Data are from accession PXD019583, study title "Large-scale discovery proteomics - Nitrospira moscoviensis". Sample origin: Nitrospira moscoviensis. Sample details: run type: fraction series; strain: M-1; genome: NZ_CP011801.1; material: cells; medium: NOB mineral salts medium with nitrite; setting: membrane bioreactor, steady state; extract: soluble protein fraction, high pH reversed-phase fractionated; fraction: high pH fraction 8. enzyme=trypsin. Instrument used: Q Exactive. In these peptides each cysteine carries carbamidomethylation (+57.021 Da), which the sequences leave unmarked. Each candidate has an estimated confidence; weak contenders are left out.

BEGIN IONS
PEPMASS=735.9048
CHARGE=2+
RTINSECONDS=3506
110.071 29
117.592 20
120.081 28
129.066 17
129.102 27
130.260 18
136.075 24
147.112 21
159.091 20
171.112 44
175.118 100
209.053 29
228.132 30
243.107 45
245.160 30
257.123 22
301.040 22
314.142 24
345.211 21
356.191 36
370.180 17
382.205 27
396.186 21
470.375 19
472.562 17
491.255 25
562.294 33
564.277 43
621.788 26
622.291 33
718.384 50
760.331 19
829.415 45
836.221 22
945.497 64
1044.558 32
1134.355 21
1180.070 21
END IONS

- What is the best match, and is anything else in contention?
  1. LGGQAVVQGVAGTWK	0.99

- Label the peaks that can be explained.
  945.497 y_9, 718.384 y_7, 243.107 internal GGQ, 829.415 y_8-NH3, 171.112 b_2, 356.191 b_4, 562.294 y_5, 228.132 b_3, 129.102 y_1-H2O, 491.255 y_4, 314.142 internal GGQA, 257.123 internal GQA, 147.112 y_1, 159.091 imm W

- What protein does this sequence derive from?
  histidine kinase (NITMOv2_2703, A0A0K2GE31), residues 1019 to 1033.

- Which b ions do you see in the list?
  b2, b3 and b4.